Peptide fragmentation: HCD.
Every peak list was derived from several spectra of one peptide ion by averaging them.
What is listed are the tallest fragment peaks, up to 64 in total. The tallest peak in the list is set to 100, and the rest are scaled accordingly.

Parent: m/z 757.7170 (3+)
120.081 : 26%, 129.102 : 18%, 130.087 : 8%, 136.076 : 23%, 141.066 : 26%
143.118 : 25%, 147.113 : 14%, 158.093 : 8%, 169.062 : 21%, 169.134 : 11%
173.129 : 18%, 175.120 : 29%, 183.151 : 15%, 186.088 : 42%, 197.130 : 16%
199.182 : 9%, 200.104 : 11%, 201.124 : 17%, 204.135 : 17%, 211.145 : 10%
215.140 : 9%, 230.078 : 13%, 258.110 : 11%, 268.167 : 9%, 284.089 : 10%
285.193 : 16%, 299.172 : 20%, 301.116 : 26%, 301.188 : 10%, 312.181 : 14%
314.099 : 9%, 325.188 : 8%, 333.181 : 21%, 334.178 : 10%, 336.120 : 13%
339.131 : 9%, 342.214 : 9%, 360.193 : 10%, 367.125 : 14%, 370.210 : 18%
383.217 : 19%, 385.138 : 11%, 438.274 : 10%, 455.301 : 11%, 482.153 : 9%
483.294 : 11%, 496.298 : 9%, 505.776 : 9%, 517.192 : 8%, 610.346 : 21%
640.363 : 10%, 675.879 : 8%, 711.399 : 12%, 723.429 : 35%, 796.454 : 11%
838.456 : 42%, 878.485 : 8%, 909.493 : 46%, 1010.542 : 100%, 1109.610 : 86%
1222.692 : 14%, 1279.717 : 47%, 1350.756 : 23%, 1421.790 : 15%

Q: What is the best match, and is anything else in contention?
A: ANDTDYGLAAGIVTADLNLAHR, probability 99%

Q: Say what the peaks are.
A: 136.08 is Imm-Y; 158.09 is a2+; 169.06 is b2-NH3+; 173.13 is internal VT-CO; 175.12 is y1+; 186.09 is b2+; 200.10 is internal AAG; 201.12 is internal VT; 230.08 is internal ND; 284.09 is b3-NH3+; 299.17 is internal NLA; 301.12 is b3+; 312.18 is y2+; 334.18 is internal YGL; 336.12 is internal DYG; 383.22 is y3+; 385.14 is b4-NH3+; 496.30 is y4+; 505.78 is y9++; 517.19 is b5+; 610.35 is y5+; 640.36 is y12++; 675.88 is y13++; 711.40 is y14++; 723.43 is y6+; 796.45 is y16++; 838.46 is y7+; 909.49 is y8+; 1010.54 is y9+; 1109.61 is y10+; 1222.69 is y11+; 1279.72 is y12+; 1350.76 is y13+; 1421.79 is y14+

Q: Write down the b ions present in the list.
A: b2, b3 and b5.

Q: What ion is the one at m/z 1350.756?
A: The ion at m/z 1350.756 is y13+, corresponding to the last 13 residues (AGIVTADLNLAHR), charge 1+.

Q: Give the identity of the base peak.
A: The peak at m/z 1010.542 comes from y9+, that is, the last 9 residues (TADLNLAHR), charge 1+.